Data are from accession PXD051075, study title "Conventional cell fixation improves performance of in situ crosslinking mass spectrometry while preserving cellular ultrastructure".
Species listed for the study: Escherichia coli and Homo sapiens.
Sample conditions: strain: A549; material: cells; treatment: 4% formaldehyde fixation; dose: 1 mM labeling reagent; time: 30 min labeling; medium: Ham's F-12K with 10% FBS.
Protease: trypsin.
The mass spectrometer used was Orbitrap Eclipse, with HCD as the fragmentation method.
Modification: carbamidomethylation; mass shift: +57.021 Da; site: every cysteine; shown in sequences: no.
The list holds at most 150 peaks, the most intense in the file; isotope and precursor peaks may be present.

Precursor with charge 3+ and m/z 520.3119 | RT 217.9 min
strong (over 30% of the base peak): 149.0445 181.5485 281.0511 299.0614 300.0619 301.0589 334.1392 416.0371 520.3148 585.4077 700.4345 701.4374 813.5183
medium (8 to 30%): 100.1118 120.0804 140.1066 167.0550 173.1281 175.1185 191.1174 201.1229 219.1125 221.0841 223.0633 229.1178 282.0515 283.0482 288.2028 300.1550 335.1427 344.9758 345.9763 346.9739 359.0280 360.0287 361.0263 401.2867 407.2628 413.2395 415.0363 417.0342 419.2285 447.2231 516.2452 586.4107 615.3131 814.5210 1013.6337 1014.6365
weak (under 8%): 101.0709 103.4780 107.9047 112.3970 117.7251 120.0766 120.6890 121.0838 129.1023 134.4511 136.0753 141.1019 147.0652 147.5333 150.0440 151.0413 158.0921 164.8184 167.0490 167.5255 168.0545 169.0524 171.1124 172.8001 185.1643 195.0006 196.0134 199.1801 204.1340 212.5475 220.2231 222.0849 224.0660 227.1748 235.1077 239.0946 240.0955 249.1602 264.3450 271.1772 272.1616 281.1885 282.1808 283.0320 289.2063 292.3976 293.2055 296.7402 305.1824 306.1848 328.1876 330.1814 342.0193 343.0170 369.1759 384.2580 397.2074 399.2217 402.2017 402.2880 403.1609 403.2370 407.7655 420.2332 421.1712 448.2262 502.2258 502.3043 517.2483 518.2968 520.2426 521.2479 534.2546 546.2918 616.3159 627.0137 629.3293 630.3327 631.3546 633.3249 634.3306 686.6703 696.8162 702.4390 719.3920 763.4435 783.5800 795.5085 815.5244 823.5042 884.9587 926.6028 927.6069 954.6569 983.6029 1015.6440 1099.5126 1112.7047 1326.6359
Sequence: FADIVSILDK[Propionyl]LIR
Chance of being right: 0.90
PTMs: propionylation on K10 | Formula: C73H123N17O20 | Calculated mass: 1557.9130 Da | Share of listed intensity explained: 43% | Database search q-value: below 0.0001
Identified fragments:
| m/z | ion |
|---|---|
| 700.4345 | y5 |
| 813.5183 | y6 |
| 520.3148 | parent³⁺ |
| 701.4374 | y5 M+1 |
| 334.1392 | b3 |
| 585.4077 | y4 |
| 120.0804 | imm. F |
| 175.1185 | y1 |
| 814.5210 | y6 M+1 |
| 288.2028 | y2 |
| 401.2867 | y3 |
| 419.2285 | a4 |
| 413.2395 | internal LDK[Propionyl] |
| 300.1550 | internal ADI |
| 586.4107 | y4 M+1 |
| 191.1174 | a2 |
| 1013.6337 | y8 |
| 447.2231 | b4 |
| 1014.6365 | y8 M+1 |
| 615.3131 | b6-H2O |
| 219.1125 | b2 |
| 335.1427 | b3 M+1 |
| 407.2628 | y6²⁺ |
| 815.5244 | y6 M+2 |
| 546.2918 | b5 |
| 702.4390 | y5 M+2 |
| 926.6028 | y7 |
| 633.3249 | b6 |
| 518.2968 | a5 |
| 616.3159 | b6-H2O M+1 |
| 1112.7047 | y9 |
| 271.1772 | y2-NH3 |
| 399.2217 | internal ADIV |
| 1015.6440 | y8 M+2 |
| 634.3306 | b6 M+1 |
| 328.1876 | internal DIV |
| 448.2262 | b4 M+1 |
| 927.6069 | y7 M+1 |
| 795.5085 | y6-H2O |
| 402.2880 | y3 M+1 |
| 121.0838 | imm. F M+1 |
| 420.2332 | a4 M+1 |
| 384.2580 | y3-NH3 |
| 407.7655 | y6²⁺ M+1 |
| 293.2055 | y4²⁺ |
| 289.2063 | y2 M+1 |
| 158.0921 | y1-NH3 |